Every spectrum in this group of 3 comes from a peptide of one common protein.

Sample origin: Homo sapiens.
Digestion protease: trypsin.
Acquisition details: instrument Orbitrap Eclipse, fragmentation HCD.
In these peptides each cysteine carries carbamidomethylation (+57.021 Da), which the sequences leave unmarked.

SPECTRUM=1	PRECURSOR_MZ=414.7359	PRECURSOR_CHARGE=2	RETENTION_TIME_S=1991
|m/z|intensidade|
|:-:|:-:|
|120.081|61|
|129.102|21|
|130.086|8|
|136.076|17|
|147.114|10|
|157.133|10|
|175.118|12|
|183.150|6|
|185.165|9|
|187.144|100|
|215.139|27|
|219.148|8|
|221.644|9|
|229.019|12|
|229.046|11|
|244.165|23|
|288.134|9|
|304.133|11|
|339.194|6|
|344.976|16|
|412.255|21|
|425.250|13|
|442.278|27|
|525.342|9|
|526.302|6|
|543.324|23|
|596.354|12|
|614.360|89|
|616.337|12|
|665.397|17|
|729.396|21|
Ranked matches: {"VGM(+15.99)IPAPK": "almost certain"}
Fragment ions: a2 (129.102), y1-NH3 (130.086), y1 (147.114), y2 (244.165), b3 (304.133), y4 (412.255), y5 (525.342), y7-CH4SO (665.397), y7 (729.396)

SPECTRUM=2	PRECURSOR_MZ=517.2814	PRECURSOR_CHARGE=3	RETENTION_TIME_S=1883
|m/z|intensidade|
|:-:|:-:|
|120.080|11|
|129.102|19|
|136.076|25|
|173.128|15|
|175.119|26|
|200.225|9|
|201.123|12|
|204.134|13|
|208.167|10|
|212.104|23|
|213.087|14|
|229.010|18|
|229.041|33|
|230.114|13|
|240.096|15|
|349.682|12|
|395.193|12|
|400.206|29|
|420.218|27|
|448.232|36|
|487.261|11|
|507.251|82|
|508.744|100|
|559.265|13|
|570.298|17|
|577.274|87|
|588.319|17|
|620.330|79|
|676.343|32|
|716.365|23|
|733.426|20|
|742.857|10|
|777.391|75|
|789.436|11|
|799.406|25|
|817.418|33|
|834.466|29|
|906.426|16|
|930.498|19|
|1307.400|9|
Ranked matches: {"RATTGTQTLLSSGTR": "almost certain"}
Fragment ions: int(LS-CO) (173.128), y1 (175.119), int(LS) (201.123), int(TQ-H2O) (212.104), int(TQ) (230.114), b7-H2O 2+ (349.682), b8-H2O 2+ (400.206), y4 (420.218), b5 (487.261), y5 (507.251), b6-H2O (570.298), b6 (588.319), y6 (620.330), b7 (716.365), y7 (733.426), b8-H2O (799.406), b8 (817.418), y8 (834.466), b9 (930.498)
Probable second peptide in the scan: QETVECLR, charge 2, m/z 517.75; its peaks: y3 (448.232), y4 (577.274), y5 (676.343), y6 (777.391)

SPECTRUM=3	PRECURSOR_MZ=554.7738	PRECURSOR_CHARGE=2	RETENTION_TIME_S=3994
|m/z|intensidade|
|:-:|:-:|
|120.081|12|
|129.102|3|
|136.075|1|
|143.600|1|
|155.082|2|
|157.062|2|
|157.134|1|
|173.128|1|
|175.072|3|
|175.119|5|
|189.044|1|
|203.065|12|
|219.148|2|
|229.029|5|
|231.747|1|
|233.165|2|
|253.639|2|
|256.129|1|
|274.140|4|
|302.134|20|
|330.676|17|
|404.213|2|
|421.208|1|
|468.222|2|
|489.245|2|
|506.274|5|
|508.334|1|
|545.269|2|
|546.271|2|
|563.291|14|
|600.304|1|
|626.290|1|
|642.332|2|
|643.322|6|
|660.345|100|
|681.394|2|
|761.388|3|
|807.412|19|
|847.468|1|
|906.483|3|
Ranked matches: {"SDVFPGPSFR": "almost certain"}
Fragment ions: immonium F (120.081), int(PG) (155.082), a2 (175.072), y1 (175.119), b2 (203.065), a3 (274.140), b3 (302.134), y6 2+ (330.676), y7 2+ (404.213), y4-NH3 (489.245), y4 (506.274), y5 (563.291), y6-H2O (642.332), y6-NH3 (643.322), y6 (660.345), y7 (807.412), y8 (906.483)

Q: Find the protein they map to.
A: SURP and G-patch domain-containing protein 2 (SUGP2, Q8IX01).

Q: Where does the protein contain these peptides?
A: SDVFPGPSFR (82-91), RATTGTQTLLSSGTR (695-709), VGMIPAPK (960-967).

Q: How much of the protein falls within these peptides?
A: 3% (33 of 1082 residues).